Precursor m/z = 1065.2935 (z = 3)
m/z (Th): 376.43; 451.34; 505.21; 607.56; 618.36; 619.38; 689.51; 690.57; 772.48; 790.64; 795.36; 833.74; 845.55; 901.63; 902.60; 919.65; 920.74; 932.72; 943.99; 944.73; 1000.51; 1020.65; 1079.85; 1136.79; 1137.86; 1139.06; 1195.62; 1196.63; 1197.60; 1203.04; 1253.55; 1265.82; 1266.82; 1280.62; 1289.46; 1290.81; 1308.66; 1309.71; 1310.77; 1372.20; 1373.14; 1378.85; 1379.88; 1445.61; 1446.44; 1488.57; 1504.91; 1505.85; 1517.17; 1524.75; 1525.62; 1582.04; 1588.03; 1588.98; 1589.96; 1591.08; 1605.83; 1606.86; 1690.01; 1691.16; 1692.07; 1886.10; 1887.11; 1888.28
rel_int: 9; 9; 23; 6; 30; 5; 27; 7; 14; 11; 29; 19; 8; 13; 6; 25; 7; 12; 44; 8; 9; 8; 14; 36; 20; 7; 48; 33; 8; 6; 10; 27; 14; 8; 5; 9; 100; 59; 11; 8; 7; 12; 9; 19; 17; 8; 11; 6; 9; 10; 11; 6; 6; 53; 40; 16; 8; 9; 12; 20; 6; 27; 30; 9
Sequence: (itraq8)-AELATEEFLPVTPILEGFVILRK(itraq8) [confident]
PTMs: an iTRAQ 8-plex tag on the N-terminus and an iTRAQ 8-plex tag on K23; Chemical formula: C136[13C]14H245N33[15N]2O40; Theoretical neutral mass: 3192.8623 Da; Share of listed intensity explained: 83%; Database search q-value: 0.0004; Measured neutral mass: 3192.859 Da; Residues the ladder does not order: E7-F8, P10-V11, P13-I14
Fragment assignments: 451.34 = y1 | 607.56 = y2 | 833.74 = y4 | 932.72 = y5 | 1079.85 = y6 | 1136.79 = y7 | 1265.82 = y8 | 1378.85 = y9 | 1588.98 = y11 | 795.36 = y11^2 | 1690.01 = y12 | 845.55 = y12^2 | 1886.10 = y14 | 943.99 = y14^2 | 1000.51 = y15^2 | 1203.04 = y18^2 | 1253.55 = y19^2 | 376.43 = b1 | 505.21 = b2 | 618.36 = b3 | 689.51 = b4 | 790.64 = b5 | 919.65 = b6 | 1195.62 = b8 | 1308.66 = b9 | 1504.91 = b11 | 1605.83 = b12 | 1372.20 = b22^2 | 772.48 = b5-H2O | 901.63 = b6-H2O | 1290.81 = b9-H2O | 1588.03 = b12-H2O | 619.38 = b3 isotope | 690.57 = b4 isotope | 902.60 = b6-H2O isotope | 920.74 = b6 isotope | 1137.86 = y7 isotope | 1196.63 = b8 isotope | 1266.82 = y8 isotope | 1309.71 = b9 isotope | 1379.88 = y9 isotope | 1505.85 = b11 isotope | 1589.96 = y11 isotope | 1606.86 = b12 isotope | 1887.11 = y14 isotope

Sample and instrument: Species of origin: Rattus rattus. Sample conditions: material: INS-1E insulinoma cells; strain: INS-1E. Protease for the digest: trypsin. The measurements used LTQ Orbitrap Velos as the mass spectrometer and CID for fragmentation. Fragment masses are of low resolution, good to about 0.5 m/z.